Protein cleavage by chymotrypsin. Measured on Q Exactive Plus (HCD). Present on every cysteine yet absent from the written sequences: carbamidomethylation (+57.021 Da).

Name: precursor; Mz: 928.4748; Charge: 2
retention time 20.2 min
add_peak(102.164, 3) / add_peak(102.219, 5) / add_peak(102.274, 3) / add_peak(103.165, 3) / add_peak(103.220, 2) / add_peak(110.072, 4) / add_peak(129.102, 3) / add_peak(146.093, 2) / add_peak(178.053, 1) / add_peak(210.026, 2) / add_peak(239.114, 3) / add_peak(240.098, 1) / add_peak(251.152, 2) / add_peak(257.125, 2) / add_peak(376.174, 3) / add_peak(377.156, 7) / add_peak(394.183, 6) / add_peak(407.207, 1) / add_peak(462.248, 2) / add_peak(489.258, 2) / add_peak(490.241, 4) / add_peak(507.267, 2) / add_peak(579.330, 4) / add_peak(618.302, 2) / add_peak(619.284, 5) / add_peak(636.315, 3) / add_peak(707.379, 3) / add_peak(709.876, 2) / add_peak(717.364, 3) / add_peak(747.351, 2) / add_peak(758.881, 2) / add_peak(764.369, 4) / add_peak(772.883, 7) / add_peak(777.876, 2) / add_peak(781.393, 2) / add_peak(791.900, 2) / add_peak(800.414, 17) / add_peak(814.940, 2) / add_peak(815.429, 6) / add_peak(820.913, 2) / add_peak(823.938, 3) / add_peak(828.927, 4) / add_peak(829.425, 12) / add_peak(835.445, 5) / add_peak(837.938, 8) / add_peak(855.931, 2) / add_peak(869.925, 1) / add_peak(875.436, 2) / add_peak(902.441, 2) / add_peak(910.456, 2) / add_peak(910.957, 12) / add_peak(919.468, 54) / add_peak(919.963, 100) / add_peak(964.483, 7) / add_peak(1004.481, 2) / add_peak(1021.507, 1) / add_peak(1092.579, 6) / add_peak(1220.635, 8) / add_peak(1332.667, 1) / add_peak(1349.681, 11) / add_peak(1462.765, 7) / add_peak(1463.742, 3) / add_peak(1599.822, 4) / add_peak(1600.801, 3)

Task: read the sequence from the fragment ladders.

The precursor, m/z 928.4748 with charge state 2+, has neutral mass 1854.935 Da.

y series from the C-terminal end, starting value H2O + H+ (19.018):
y ion 579.330: +560.312 = a gap that this step does not resolve
y ion 707.379: +128.049 = Q
y ion 835.445: +128.066 = Q
y ion 964.483: +129.038 = E
y ion 1092.579: +128.096 = K
y ion 1220.635: +128.056 = Q
y ion 1349.681: +129.046 = E
y ion 1462.765: +113.084 = L/I
y ion 1599.822: +137.057 = H
Whole peptide (MH+) minus the last y ion: 256.12 = a gap consistent with Q + Q

b series, reading in from the N-terminus, initial value a proton (1.007):
b2 257.125: +256.118 = a gap consistent with Q + Q
b3 394.183: +137.058 = H
b4 507.267: +113.084 = L/I
b5 636.315: +129.048 = E
b6 764.369: +128.054 = Q
b8 1021.507: +257.138 = maybe E + K, or R + T; order not shown

That gives [gap 256.118]HLEQKEQQ[gap 560.312]; these steps do not settle the rest. L = Leu or Ile.

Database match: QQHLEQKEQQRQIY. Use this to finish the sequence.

QQ accounts for the 256.118 gap (calc. 256.117).
RQIY accounts for the 560.312 gap (calc. 560.307).
Total: 1854.934 Da calculated, 1854.935 Da from the precursor.

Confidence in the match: almost certain
Peak assignments: [(919.96, "precursor-17^2"), (919.47, "precursor-18^2"), (800.41, "y12^2"), (829.43, "b13-17^2"), (1349.68, "y10"), (837.94, "b13^2"), (1220.64, "y9"), (964.48, "y7"), (1462.77, "y11"), (377.16, "b3-17"), (772.88, "b12-17^2"), (394.18, "b3"), (1092.58, "y8"), (835.45, "y6"), (619.28, "b5-17"), (828.93, "b13-18^2"), (490.24, "b4-17"), (1599.82, "y12"), (110.07, "imm H"), (764.37, "b6"), (579.33, "y4"), (376.17, "b3-18"), (636.32, "b5"), (239.11, "b2-18"), (707.38, "y5"), (717.36, "b11^2"), (251.15, "internal HL"), (257.13, "b2"), (875.44, "b7-17"), (855.93, "y13-17^2"), (618.30, "b5-18"), (507.27, "b4"), (791.90, "y12-17^2"), (781.39, "b12^2"), (1004.48, "b8-17"), (489.26, "b4-18"), (240.10, "b2-17"), (1021.51, "b8")]